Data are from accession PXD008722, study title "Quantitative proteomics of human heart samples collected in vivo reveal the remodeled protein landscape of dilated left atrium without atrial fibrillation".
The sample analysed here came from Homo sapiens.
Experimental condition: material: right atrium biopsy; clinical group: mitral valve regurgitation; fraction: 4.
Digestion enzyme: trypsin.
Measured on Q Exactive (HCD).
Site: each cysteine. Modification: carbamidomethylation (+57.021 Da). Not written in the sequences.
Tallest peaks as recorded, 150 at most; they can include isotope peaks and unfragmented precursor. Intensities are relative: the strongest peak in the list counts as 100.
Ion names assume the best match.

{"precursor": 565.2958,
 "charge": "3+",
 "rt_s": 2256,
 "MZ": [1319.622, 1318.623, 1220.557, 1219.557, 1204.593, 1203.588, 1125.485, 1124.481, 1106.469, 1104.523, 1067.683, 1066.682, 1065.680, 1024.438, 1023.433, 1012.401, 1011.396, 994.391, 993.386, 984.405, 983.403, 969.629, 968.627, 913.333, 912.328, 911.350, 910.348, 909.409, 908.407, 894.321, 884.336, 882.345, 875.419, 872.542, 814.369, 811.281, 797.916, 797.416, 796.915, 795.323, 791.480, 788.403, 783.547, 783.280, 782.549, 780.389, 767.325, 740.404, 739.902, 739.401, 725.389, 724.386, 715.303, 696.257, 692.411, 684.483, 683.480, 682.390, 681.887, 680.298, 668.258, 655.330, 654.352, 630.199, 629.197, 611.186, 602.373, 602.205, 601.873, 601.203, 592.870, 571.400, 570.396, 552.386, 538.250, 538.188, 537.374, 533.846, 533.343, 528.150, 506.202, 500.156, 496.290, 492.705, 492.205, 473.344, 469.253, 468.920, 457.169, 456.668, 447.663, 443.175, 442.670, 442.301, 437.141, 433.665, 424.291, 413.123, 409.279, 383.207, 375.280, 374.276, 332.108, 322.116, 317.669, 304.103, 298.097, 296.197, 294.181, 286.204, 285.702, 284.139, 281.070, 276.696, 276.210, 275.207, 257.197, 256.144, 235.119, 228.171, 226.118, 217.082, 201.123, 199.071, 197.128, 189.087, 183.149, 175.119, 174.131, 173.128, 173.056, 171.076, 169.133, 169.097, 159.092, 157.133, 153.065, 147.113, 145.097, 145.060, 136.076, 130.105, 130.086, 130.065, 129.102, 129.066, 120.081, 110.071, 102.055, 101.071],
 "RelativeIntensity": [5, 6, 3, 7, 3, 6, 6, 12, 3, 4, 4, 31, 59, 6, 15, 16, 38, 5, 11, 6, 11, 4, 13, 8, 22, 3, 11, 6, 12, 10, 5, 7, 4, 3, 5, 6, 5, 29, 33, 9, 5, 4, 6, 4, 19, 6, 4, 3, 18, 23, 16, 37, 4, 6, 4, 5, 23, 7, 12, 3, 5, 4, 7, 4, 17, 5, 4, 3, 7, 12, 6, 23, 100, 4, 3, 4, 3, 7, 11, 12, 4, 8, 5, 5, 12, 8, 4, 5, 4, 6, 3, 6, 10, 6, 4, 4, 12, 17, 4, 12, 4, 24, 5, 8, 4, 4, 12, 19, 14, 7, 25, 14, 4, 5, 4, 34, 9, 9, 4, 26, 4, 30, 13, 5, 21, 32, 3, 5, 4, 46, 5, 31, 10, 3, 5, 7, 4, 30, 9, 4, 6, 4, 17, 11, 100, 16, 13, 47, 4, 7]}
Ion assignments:
mz,ion
147.113,y(1)
275.207,y(2)
374.276,y(3)
473.344,y(4)
570.396,y(5)
285.702,y(5)++
683.480,y(6)
782.549,y(7)
968.627,y(8)
1065.680,y(9)
533.343,y(9)++
601.873,y(10)++
681.887,y(11)++
739.401,y(12)++
796.915,y(13)++
217.082,b(2)
332.108,b(3)
629.197,b(5)
912.328,b(7)
456.668,b(7)++
1011.396,b(8)
506.202,b(8)++
1124.481,b(9)
129.102,y(1)-H2O
130.086,y(1)-NH3
257.197,y(2)-H2O
788.403,y(13)-NH3++
199.071,b(2)-H2O
611.186,b(5)-H2O
894.321,b(7)-H2O
447.663,b(7)-H2O++
993.386,b(8)-H2O
1106.469,b(9)-H2O
189.087,a(2)
601.203,a(5)
884.336,a(7)
983.403,a(8)
169.133,internal PV-CO
197.128,internal PV
228.171,internal VK
235.119,internal HP
256.144,internal PW-CO
284.139,internal PW
296.197,internal PVV
298.097,internal CH
383.207,internal PWV
409.279,internal VLPV
413.123,internal DCH
424.291,internal PVVK
496.290,internal PWVL
528.150,internal DDCH
692.411,internal PWVLPV
110.071,H immonium
159.092,W immonium
130.105,y(1)-H2O 13C
276.210,y(2) 13C
286.204,y(5)++ 13C
375.280,y(3) 13C
457.169,b(7)++ 13C
533.846,y(9)++ 13C
571.400,y(5) 13C
602.205,a(5) 13C
602.373,y(10)++ 13C
630.199,b(5) 13C
682.390,y(11)++ 13C
684.483,y(6) 13C
739.902,y(12)++ 13C
740.404,y(12)++ 13C2
783.547,y(7) 13C
797.416,y(13)++ 13C
797.916,y(13)++ 13C2
913.333,b(7) 13C
969.629,y(8) 13C
984.405,a(8) 13C
994.391,b(8)-H2O 13C
1012.401,b(8) 13C
1066.682,y(9) 13C
1067.683,y(9) 13C2
1125.485,b(9) 13C
Candidate: TDDCHPWVLPVVKK [confident, 99%]
Modifications: only the fixed ones | Formula: C77H120N20O21S | Monoisotopic mass: 1692.8658 Da | Precursor mass error: -0.1 ppm | Bond coverage: 13 of 13 | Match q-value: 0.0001 | From protein: Aspartate aminotransferase, cytoplasmic (GOT1, P17174) | Species: Homo sapiens | Precursor neutral mass: 1692.866 Da | Order taken from the database: none